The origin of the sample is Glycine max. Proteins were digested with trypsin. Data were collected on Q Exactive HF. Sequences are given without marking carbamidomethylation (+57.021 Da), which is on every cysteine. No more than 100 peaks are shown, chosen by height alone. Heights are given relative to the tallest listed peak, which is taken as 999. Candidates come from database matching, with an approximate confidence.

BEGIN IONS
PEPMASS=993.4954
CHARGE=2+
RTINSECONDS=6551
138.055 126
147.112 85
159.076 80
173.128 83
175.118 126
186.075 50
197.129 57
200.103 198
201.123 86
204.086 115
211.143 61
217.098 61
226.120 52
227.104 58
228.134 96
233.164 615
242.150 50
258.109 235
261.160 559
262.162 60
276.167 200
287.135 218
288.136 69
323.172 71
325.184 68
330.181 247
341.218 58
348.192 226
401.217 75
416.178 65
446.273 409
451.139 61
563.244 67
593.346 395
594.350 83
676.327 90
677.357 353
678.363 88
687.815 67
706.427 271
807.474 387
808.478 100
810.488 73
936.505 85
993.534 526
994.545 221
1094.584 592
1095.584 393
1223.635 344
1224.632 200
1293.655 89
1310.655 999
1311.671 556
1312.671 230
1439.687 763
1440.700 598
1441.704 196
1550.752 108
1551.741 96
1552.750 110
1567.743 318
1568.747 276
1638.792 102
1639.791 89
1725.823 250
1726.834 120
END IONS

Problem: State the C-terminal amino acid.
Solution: R, that is, arginine.

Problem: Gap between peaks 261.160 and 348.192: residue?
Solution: The interval measures 87.032 and matches serine (S), residue mass 87.032.

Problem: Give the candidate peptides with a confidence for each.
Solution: IFSAQESETGETLFGLTR (0.99)

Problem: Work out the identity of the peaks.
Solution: int(SA) 159.076; y1 175.118; int(AQ) 200.103; a2 233.164; int(QE) 258.109; b2 261.160; b2 isotope 262.162; y2 276.167; int(SAQ) 287.135; int(SAQ) isotope 288.136; b3-18 330.181; b3 348.192; b4-18 401.217; int(SAQE) 416.178; y4 446.273; y5 593.346; y5 isotope 594.350; b6 676.327; y6 706.427; y7 807.474; y7 isotope 808.478; y8 936.505; y10 1094.584; y10 isotope 1095.584; y11 1223.635; y11 isotope 1224.632; y12-17 1293.655; y12 1310.655; y13 1439.687; y13 isotope 1440.700; y13 2nd isotope 1441.704; y14-17 1550.752; y14 1567.743; y14 isotope 1568.747; y15 1638.792; y15 isotope 1639.791; y16 1725.823; y16 isotope 1726.834

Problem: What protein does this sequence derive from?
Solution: Inositol methyltransferase (LOC100812768, G9I8U0), residues 95 to 112.

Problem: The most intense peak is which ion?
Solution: m/z 1310.655: y12, the last 12 residues (SETGETLFGLTR), charge 1+.

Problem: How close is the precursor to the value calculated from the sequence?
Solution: Expected m/z 993.4944; deviation +1.0 ppm.